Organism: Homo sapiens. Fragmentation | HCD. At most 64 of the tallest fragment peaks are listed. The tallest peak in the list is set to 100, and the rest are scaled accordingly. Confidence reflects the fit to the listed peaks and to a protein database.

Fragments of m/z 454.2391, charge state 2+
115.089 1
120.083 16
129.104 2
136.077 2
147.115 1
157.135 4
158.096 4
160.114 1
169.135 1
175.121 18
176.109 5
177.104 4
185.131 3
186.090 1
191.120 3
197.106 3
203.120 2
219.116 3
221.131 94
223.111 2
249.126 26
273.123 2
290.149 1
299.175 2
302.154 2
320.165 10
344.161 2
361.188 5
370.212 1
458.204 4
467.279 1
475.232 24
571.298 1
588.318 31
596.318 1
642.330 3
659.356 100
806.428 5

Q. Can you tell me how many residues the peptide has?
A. Peptide length = 8 residues.

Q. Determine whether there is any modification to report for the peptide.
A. Negative.

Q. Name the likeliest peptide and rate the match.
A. TFALNADR - 0.99

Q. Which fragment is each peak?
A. immonium F at 120.083, int AL-CO at 157.135, y1-NH3+ at 158.096, y1+ at 175.121, int AL at 185.131, int NA at 186.090, int FA-CO at 191.120, int FA at 219.116, a2+ at 221.131, b2+ at 249.126, y2-NH3+ at 273.123, y2+ at 290.149, int ALN at 299.175, b3-H2O+ at 302.154, b3+ at 320.165, y3-NH3+ at 344.161, y3+ at 361.188, int ALNA at 370.212, y4-NH3+ at 458.204, y4+ at 475.232, y5+ at 588.318, y6-NH3+ at 642.330, y6+ at 659.356, y7+ at 806.428

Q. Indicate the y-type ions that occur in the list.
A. y1, y2, y3, y4, y5, y6 and y7.

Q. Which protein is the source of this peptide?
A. Large ribosomal subunit protein mL65 (MRPS30, Q9NP92), residues 97 to 104.

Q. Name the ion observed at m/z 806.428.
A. The peak at m/z 806.428 is the ion y7+, which here means the last 7 residues (FALNADR), charge 1+.

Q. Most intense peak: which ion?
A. That peak, m/z 659.356, is y6+: the last 6 residues (ALNADR), charge 1+.